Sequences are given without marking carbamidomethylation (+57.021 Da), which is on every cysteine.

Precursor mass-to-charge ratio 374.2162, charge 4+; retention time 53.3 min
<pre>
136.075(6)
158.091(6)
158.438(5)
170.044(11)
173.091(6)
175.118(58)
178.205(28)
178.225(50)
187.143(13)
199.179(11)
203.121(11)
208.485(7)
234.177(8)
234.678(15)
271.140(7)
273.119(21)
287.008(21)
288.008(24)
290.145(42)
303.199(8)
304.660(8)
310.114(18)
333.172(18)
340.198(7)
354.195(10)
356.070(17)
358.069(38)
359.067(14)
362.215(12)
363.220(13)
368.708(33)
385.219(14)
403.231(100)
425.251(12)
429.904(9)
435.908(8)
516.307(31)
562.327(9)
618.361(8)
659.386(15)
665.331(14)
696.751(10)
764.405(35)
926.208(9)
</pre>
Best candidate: LK[GG]HGDVITIIDR - 0.99
Mods: a diglycine remnant of ubiquitin on K2
Explained intensity: 43%
Bonds covered: 6 of 11
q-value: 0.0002
Taxon: Homo sapiens
Order not shown by the fragments: L1-D5, I7-T8
Fragment ions: y(1) 175.118; y(2) 290.145; y(3) 403.231; y(4) 516.307; b(5) 665.331; b(5)++ 333.172; b(6) 764.405; y(1)-NH3 158.091; y(2)-NH3 273.119; y(3)-H2O 385.219; int(HGD) 310.114

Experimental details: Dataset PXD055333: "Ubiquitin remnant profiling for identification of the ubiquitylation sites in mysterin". The specimen is from Homo sapiens. Sample conditions: strain: HEK293T; material: cells; genotype: mysterin RING finger mutant (H4014N) overexpression; extract: K-ε-GG ubiquitin remnant peptide enrichment. The digesting enzyme was trypsin. Acquisition details: instrument Orbitrap Fusion Lumos, fragmentation HCD.